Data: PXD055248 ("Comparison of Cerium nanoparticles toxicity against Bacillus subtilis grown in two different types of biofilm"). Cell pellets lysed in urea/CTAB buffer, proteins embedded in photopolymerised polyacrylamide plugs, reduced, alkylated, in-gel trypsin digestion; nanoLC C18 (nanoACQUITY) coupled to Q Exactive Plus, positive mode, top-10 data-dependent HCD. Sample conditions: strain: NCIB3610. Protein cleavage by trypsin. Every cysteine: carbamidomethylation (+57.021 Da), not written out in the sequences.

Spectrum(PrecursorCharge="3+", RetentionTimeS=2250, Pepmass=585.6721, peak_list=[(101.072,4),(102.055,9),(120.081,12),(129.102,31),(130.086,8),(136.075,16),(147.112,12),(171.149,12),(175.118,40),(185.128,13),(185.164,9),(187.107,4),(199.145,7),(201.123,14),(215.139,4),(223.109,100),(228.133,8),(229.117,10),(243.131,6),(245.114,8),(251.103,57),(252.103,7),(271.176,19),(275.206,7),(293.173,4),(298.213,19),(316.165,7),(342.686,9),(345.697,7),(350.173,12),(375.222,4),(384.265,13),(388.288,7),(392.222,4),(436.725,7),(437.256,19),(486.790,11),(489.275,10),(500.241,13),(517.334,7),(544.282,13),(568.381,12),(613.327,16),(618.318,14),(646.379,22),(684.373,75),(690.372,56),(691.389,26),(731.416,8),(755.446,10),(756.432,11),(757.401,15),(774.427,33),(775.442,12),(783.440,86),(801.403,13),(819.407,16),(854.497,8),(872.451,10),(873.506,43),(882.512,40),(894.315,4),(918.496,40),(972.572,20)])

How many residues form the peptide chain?
Number of residues: 15.

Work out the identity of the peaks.
147.112  y1 +K
275.206  y2 +K
388.288  y3 +L
517.334  y4 +Q(+0.98)
646.379  y5 +E
774.427  y6 +Q
873.506  y7 +V
437.256  y7^2+
972.572  y8 +V
486.790  y8^2+
500.241  b4
613.327  b5 +I
684.373  b6 +A
342.686  b6^2+
783.440  b7 +V
392.222  b7^2+
882.512  b8 +V
129.102  y1-18
130.086  y1-17
756.432  y6-18
757.401  y6-17
298.213  int VVV
101.072  imm Q
102.055  imm E

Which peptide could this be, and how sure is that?
#1 VREDIAVVVQEQ(+0.98)LKK - 98%

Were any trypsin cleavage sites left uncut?
After R2 and K14; 2 in total.

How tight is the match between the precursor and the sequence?
m/z calculated: 585.6719. Resulting error: +0.4 ppm.